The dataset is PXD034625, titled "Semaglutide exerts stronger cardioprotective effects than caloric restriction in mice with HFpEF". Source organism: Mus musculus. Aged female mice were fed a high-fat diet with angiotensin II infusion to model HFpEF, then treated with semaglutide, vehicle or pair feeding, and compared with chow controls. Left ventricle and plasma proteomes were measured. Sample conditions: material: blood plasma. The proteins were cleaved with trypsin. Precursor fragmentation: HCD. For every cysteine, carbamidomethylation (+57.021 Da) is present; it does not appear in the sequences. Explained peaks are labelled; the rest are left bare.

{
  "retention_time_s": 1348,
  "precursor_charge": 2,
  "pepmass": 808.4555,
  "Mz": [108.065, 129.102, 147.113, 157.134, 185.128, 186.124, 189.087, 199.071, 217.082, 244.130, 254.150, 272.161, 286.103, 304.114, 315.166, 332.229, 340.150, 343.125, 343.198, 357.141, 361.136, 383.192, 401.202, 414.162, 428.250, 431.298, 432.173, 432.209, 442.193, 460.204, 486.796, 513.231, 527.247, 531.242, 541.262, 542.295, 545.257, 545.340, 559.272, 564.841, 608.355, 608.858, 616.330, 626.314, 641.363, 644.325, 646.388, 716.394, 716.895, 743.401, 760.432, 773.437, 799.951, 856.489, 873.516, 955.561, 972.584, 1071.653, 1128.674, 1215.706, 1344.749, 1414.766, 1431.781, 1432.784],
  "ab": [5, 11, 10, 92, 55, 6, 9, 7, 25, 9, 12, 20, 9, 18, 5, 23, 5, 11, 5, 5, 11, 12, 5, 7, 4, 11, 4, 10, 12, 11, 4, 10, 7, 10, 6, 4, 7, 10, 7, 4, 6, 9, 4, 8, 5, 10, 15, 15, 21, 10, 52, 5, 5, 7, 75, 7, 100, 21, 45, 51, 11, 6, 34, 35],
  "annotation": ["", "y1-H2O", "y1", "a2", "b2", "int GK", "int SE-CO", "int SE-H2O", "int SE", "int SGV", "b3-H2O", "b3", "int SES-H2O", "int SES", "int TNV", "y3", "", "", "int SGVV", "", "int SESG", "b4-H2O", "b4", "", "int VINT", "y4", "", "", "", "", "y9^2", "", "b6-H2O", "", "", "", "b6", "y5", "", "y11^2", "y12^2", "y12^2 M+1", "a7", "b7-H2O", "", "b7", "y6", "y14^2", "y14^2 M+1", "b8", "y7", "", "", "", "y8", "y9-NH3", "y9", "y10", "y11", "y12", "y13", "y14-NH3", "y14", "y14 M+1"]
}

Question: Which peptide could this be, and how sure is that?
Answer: AISESGVVINTNVGKK (99%)